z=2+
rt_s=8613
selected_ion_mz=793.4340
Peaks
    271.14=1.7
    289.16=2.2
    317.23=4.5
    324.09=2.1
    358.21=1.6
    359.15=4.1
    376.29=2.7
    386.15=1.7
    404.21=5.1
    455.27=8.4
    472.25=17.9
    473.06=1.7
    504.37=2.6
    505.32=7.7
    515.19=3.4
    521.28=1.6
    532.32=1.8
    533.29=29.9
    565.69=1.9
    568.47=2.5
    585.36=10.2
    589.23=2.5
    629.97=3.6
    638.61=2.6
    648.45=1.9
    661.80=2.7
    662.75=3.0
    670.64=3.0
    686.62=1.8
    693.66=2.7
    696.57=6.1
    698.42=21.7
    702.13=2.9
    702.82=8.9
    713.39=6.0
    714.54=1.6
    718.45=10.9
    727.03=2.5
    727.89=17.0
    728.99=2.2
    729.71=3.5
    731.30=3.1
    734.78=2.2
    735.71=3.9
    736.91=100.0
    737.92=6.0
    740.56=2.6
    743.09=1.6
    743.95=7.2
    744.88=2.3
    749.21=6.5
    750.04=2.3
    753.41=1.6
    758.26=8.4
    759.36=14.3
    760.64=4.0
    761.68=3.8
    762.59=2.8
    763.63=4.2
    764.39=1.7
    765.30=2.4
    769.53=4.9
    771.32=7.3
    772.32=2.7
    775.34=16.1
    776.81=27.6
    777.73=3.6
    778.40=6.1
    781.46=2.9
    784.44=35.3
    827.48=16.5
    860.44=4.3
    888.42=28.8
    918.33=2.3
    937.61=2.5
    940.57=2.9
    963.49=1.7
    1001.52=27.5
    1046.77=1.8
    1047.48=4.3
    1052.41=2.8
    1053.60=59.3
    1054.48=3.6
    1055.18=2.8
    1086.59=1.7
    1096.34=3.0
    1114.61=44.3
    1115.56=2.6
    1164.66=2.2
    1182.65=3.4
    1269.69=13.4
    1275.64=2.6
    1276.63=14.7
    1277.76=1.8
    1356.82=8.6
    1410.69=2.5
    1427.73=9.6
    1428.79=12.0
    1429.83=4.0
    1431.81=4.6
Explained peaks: y4 at 472.25; y5 at 585.36; y6 at 698.42; y7 at 827.48; y9 at 1053.60; y10 at 1182.65; y11 at 1269.69; b1 at 317.23; b2 at 404.21; b3 at 533.29; b5 at 759.36; b6 at 888.42; b7 at 1001.52; b8 at 1114.61; b11^2 at 727.89; y4-17 at 455.27; y10-18 at 1164.66; b3-18 at 515.19; a1 at 289.16; a2 at 376.29; a3 at 505.32; a5 at 731.30; a6 at 860.44; precursor-18^2 at 784.44; y4+i at 473.06; y9+i at 1054.48; b8+i at 1115.56
Proposed peptide: [+229.1629]-SSEPEEIIPSRL
Confidence: 99%
Chemical formula: C66[13C]4H117N16[15N]O24
Mass error: -1.7 ppm
From protein: Tyrosine--tRNA ligase, cytoplasmic (Yars1, Q4KM49)
Species: Rattus norvegicus
Stretches of unproven order: P4-E5, P9-R11

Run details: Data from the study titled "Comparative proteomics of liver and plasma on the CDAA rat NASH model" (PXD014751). The origin of the sample is Rattus norvegicus. Sample conditions: strain: Han Wistar (RjHan:WI); time: 12 weeks on diet; diet: CDAA and CSAA animals mixed in one TMT plex. The proteins underwent trypsin digestion. Fragment spectra were generated by CID and measured on Orbitrap Fusion Lumos. The fragment scans are low resolution (about ±0.5 m/z).